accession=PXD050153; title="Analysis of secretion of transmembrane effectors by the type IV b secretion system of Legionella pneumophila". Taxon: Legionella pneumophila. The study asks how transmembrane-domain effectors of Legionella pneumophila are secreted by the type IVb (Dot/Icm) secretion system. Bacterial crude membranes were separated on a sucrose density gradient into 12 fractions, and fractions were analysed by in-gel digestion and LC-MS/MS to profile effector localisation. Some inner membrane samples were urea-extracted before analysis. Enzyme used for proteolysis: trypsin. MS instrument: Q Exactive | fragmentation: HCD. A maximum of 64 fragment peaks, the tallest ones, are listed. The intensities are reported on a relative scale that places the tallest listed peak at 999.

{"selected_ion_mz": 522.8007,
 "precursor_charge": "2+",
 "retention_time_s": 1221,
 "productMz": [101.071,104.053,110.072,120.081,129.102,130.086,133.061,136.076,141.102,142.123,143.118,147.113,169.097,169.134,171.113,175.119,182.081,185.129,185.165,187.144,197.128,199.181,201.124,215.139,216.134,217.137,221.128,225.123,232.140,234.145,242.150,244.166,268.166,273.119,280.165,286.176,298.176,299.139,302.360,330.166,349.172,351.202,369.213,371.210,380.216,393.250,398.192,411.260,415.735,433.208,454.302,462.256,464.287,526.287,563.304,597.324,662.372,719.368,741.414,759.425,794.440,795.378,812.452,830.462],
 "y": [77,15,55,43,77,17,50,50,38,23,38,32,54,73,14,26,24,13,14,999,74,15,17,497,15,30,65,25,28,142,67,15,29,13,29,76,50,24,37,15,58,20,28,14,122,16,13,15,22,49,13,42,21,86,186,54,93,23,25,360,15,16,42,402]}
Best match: TIAPVTIDSK
Reliability: almost certain
Other possibilities: none found
Mods: none; Elemental formula: C46H81N11O16; Share of listed intensity explained: 78%; Observed mass: 1043.587 Da; Specificity: one end was not made by the enzyme; Order taken from the database: T1-I2
Peaks accounted for:
129.102: y1-H2O+
130.086: y1-NH3+
141.102: AP-CO internal
147.113: y1+
169.097: AP internal
185.129: IA internal
187.144: a2+
197.128: b2-H2O+
201.124: VT internal
215.139: b2+
216.134: y2-H2O+
234.145: y2+
268.166: b3-H2O+
280.165: PVT-H2O internal
286.176: b3+
298.176: PVT internal
330.166: TID internal
349.172: y3+
369.213: APVT internal
371.210: y7-H2O++
380.216: y7++
411.260: PVTI internal
415.735: y8++
462.256: y4+
464.287: b5-H2O+
526.287: PVTID internal
563.304: y5+
662.372: y6+
741.414: y7-H2O+
759.425: y7+
812.452: y8-H2O+
830.462: y8+